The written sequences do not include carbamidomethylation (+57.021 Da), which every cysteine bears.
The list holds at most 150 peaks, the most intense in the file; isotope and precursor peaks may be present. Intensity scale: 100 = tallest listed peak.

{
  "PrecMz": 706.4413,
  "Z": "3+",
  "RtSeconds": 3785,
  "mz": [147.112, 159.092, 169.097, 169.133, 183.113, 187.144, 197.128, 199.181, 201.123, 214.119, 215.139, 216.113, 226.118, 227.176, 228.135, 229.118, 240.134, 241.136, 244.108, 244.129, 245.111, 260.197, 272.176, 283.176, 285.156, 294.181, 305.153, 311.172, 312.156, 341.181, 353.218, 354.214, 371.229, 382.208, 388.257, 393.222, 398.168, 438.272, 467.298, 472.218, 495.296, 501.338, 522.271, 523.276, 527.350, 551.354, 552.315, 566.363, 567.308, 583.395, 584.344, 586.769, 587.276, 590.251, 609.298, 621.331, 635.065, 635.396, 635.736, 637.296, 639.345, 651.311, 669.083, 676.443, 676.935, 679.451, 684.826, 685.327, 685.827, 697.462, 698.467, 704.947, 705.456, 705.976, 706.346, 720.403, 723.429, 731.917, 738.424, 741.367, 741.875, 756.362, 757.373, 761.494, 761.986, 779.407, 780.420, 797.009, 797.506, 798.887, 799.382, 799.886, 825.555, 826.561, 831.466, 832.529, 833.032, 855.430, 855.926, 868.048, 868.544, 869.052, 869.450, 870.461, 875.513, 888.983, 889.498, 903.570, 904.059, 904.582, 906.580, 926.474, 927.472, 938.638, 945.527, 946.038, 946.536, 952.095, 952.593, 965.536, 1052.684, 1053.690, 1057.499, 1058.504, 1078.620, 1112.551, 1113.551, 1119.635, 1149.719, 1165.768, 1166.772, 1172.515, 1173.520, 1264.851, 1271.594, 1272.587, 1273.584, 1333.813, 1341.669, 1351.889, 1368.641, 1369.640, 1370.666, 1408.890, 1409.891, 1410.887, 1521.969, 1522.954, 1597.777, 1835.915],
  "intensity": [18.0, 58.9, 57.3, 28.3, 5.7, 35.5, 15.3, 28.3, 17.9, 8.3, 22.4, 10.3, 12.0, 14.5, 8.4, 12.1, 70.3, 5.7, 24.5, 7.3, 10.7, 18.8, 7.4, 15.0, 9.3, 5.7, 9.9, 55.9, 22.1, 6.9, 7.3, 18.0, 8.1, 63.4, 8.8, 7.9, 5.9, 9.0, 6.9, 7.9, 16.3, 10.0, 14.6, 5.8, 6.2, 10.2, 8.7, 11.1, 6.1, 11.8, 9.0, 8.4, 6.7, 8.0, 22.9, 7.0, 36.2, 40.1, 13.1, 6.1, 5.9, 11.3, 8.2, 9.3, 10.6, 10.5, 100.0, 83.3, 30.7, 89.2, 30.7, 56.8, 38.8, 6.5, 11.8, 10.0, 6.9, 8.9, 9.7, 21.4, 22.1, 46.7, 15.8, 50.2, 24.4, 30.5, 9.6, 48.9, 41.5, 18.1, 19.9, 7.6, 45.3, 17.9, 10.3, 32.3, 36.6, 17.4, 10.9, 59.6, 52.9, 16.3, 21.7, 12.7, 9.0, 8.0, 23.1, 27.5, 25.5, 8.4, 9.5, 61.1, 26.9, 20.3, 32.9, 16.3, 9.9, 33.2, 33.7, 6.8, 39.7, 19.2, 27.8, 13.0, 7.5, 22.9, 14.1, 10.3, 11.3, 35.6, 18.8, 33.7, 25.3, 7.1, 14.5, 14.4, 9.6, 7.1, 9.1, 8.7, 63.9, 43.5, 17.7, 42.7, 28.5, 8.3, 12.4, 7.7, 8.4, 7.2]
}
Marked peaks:
y1 +K	147.112
y2 +I	260.197
y3 +Q	388.257
y4 +L	501.338
y6 +PV	697.462
y7 +K	825.555
y8 +I	938.638
y9 +N	1052.684
y10 +L	1165.768
y10²⁺	583.395
y11 +V	1264.851
y12 +S	1351.889
y12²⁺	676.443
y13 +G	1408.890
y14 +I	1521.969
y14²⁺	761.494
y15²⁺ +A	797.009
y16²⁺ +A	832.529
y17²⁺ +A	868.048
y18²⁺ +A	903.570
y19²⁺ +P	952.095
y19³⁺	635.065
b2 +IT	215.139
y3-NH3	371.229
b2-H2O	197.128
b3-H2O	294.181
a2	187.144
internal-AAA	214.119
internal-GSV-H2O	226.118
internal-PAA	240.134
internal-GSV	244.129
internal-AAAA	285.156
internal-PAAA	311.172
internal-TPAA	341.181
internal-PAAAA	382.208
internal-PVLQ	438.272
internal-PAAAAI	495.296
internal-PVLQI	551.354
internal-PAA+i	241.136
y19³⁺+i	635.396
y19³⁺+2i	635.736
y6+i	698.467
y15²⁺+i	797.506
y7+i	826.561
y16²⁺+i	833.032
y17²⁺+i	868.544
y17²⁺+2i	869.052
y19²⁺+i	952.593
y9+i	1053.690
y10+i	1166.772
y13+i	1409.891
y13+2i	1410.887
Shortlist: {"ITPAAAAIGSVLNIKPVLQIK": "99%"}
Modifications: none
Chemical formula: C98H173N25O26
Theoretical neutral mass: 2116.2984 Da
Precursor error: +1.8 ppm
Intensity explained: 43%
Bonds covered: 18 of 20
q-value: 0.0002
Protein match: EDD domain protein, DegV family (ANACAC_03772, B0MJG0)
Taxon: Anaerostipes caccae

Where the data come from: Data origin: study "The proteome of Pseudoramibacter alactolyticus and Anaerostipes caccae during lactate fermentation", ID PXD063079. Species in the dataset: Anaerostipes caccae and Pseudoramibacter alactolyticus. Conditions of this sample: material: cells; time: mid-exponential phase. Proteolysis was carried out with trypsin. Run on Q Exactive, fragmented with HCD.